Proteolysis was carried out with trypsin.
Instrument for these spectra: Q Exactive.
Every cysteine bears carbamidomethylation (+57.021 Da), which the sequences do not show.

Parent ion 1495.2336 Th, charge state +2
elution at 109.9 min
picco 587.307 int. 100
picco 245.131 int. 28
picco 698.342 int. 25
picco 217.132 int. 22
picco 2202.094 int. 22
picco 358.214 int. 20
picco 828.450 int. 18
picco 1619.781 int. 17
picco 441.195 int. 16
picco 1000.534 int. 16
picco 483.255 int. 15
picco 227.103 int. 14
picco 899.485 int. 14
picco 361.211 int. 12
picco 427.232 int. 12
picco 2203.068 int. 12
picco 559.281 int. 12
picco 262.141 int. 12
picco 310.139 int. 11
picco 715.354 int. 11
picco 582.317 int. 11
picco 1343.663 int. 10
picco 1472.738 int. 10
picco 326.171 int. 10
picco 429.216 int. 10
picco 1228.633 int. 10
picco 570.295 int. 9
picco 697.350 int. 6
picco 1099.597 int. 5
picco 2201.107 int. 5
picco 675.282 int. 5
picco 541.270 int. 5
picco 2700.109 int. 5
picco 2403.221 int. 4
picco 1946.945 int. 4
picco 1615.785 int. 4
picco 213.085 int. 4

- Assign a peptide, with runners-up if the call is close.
  ETPFLSNPGTNLVFEDEVTALQPEVDK (99%)

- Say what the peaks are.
  y2	262.14
y3	361.21
y5	587.31
y6	715.35
y7	828.45
y8	899.49
y9	1000.53
y10	1099.60
y11	1228.63
y12	1343.66
y13	1472.74
y14	1619.78
y20	2201.11
y6-H2O	697.35
y6-NH3	698.34
b2-H2O	213.09
b3-H2O	310.14
b5-H2O	570.30
internal PF-CO	217.13
internal PE	227.10
internal PF	245.13
internal PEV	326.17
internal PFL	358.21
internal PGTNL	483.26

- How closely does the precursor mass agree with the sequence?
  A theoretical m/z of 1495.2375 puts the error at -2.6 ppm.